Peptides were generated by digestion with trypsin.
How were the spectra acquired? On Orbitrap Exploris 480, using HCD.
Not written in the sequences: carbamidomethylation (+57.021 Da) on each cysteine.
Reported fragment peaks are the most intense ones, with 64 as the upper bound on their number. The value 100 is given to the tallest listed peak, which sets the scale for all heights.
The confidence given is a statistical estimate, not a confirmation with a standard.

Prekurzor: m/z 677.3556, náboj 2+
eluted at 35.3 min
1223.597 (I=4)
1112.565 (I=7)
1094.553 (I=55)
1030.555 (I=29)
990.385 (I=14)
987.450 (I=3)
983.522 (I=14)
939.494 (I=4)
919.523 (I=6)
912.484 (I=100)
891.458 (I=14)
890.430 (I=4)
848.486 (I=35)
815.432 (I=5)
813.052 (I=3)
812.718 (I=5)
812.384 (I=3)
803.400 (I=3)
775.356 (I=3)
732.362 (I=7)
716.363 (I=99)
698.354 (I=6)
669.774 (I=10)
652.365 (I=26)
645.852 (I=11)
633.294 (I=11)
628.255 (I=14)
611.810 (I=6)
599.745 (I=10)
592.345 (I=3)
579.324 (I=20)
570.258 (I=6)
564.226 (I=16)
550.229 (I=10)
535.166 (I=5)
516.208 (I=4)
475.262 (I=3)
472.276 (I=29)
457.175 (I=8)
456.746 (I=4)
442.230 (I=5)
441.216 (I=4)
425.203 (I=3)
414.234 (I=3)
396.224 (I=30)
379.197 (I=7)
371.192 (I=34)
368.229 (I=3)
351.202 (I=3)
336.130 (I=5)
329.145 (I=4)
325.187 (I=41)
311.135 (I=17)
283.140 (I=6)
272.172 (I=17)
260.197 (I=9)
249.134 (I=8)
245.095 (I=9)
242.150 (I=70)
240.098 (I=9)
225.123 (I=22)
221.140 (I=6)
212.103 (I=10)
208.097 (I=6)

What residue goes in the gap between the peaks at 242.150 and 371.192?
The spacing of 129.042 matches threonine (T) with formylation, whose residue mass is 129.043.

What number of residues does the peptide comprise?
Peptide length = 12 residues.

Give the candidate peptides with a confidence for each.
LQT[Formyl]APVPM[Oxidation]PDLK - very likely

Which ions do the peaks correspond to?
260.197  y2
472.276  y4
716.363  y6
815.432  y7
912.484  y8
456.746  y8++
983.522  y9
1112.565  y10
242.150  b2
371.192  b3
442.230  b4
652.365  y6-CH4SO
698.354  y6-H2O
848.486  y8-CH4SO
919.523  y9-CH4SO
1094.553  y10-H2O
1223.597  y11-NH3
611.810  y11-H2O++
225.123  b2-NH3
425.203  b4-NH3
414.234  a4
245.095  internal-PM[Oxidation]
311.135  internal-QT[Formyl]A-H2O
329.145  internal-QT[Formyl]A
441.216  internal-PVPM[Oxidation]
457.175  internal-PM[Oxidation]PD
570.258  internal-PM[Oxidation]PDL

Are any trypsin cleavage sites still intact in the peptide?
Zero missed sites.

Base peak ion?
For m/z 912.484, the assignment is y8: the last 8 residues (PVPMPDLK), charge 1+.

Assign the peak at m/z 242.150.
Ion: b2. m/z: 242.150. Corresponds to the first 2 residues (LQ), charge 1+.

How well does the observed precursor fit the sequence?
Error in ppm: -3.2 (calculated m/z 677.3578).